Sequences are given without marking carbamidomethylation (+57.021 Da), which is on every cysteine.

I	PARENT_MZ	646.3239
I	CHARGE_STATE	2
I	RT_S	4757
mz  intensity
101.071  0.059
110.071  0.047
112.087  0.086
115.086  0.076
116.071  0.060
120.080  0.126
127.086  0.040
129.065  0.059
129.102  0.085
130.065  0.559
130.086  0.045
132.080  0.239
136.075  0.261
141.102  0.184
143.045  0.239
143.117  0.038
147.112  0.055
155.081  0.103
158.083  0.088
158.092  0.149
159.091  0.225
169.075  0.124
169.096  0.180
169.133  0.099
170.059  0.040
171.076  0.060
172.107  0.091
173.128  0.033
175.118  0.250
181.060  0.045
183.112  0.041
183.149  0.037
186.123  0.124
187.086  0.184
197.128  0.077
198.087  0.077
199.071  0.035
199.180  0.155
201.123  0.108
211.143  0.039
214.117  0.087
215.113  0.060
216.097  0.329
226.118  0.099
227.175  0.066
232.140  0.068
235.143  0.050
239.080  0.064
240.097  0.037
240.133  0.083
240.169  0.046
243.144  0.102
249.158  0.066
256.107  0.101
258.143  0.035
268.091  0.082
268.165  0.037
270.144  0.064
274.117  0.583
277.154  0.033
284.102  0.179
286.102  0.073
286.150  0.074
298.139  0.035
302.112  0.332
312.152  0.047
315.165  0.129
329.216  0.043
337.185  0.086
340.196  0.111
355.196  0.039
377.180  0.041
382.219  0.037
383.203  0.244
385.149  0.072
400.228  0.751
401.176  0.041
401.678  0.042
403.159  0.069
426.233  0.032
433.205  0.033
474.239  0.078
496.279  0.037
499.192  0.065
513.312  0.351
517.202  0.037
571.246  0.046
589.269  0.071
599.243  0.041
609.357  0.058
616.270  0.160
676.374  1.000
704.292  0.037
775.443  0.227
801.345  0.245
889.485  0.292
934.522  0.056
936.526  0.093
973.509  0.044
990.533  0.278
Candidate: DWTNVYLPAGR (secure, 99%)
Modifications: none
Explained intensity: 60%
Bonds covered: 8 of 10
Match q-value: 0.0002
Annotation:
- 101.071: internal AG-CO
- 112.087: imm. R-NH3
- 129.065: internal AG
- 136.075: imm. Y
- 141.102: internal PA-CO
- 158.092: y1-NH3
- 159.091: imm. W
- 169.096: internal PA
- 175.118: y1
- 183.149: internal LP-CO
- 186.123: internal NV-CO
- 198.087: internal TN-H2O
- 211.143: internal LP
- 214.117: internal NV
- 215.113: y2-NH3
- 216.097: internal TN
- 226.118: internal PAG
- 232.140: y2
- 249.158: internal YL-CO
- 274.117: a2
- 277.154: internal YL
- 284.102: b2-H2O
- 286.150: y3-NH3
- 302.112: b2
- 315.165: internal TNV
- 377.180: internal NVY
- 382.219: y4-H2O
- 383.203: y4-NH3
- 385.149: b3-H2O
- 400.228: y4
- 403.159: b3
- 499.192: b4-H2O
- 513.312: y5
- 517.202: b4
- 599.243: b5-NH3
- 616.270: b5
- 676.374: y6
- 775.443: y7
- 889.485: y8
- 973.509: y9-NH3
- 990.533: y9
Probable co-eluting peptide: LIADPVPGISAVPDDNNAR, 3+, precursor 645.34. Ions: b2 227.175, y4 474.239, y5 589.269, b6 609.357, y6 704.292, y7 801.345

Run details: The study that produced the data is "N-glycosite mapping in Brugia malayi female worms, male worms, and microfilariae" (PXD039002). The sample comes from Brugia malayi. The sample: material: microfilariae; time: microfilariae; treatment: PNGase F deglycosylation in 18O water; extract: total tryptic peptides (no enrichment). Digestion of the proteins employed trypsin. How were the spectra acquired? On Q Exactive, using HCD.